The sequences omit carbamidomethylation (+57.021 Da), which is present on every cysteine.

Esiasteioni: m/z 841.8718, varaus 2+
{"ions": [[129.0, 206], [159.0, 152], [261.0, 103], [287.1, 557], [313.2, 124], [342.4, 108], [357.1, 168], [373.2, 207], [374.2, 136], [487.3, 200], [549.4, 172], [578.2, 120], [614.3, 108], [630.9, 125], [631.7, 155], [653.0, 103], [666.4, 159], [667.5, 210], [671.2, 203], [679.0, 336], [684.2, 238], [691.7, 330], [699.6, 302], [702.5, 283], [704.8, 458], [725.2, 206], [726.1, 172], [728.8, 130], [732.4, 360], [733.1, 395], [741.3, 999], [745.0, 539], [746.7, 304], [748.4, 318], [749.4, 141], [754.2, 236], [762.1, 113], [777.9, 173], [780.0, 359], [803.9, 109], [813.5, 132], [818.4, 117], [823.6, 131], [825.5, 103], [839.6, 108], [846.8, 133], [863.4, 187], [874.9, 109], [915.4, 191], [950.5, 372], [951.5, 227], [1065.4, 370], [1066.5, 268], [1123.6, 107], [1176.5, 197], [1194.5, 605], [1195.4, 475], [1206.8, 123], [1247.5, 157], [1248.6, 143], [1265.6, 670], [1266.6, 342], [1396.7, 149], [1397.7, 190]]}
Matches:
1. SAQMAEDSDTCLLNK | very strong
Elemental formula: C66H111N19O28S2 | Precursor mass error: +0.2 ppm | Share of listed intensity explained: 39% | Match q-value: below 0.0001 | Measured neutral mass: 1681.729 Da | Residues the ladder does not order: S1-A2, T10-C11, N14-K15
Ions assigned: [(129.0, "y(1)-18"), (159.0, "b(2)"), (261.0, "y(2)"), (287.1, "b(3)"), (374.2, "y(3)"), (487.3, "y(4)"), (733.1, "b(7)"), (748.4, "y(6)"), (749.4, "y(6) isotope"), (863.4, "y(7)"), (950.5, "y(8)"), (951.5, "y(8) isotope"), (1065.4, "y(9)"), (1066.5, "y(9) isotope"), (1176.5, "y(10)-18"), (1194.5, "y(10)"), (1195.4, "y(10) isotope"), (1265.6, "y(11)"), (1266.6, "y(11) isotope"), (1396.7, "y(12)")]

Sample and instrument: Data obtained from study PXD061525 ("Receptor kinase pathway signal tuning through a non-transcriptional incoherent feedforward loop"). The sample derives from Arabidopsis thaliana. The sample: treatment: CLE45 peptide; material: roots; dose: 20 nM; time: 3 h treatment; extract: anti-GFP immunoprecipitate, gel lane 15-250 kDa. Digestion was done with trypsin. Acquisition was done on Orbitrap Fusion. Fragments were measured at unit resolution, so match them within 0.5 m/z.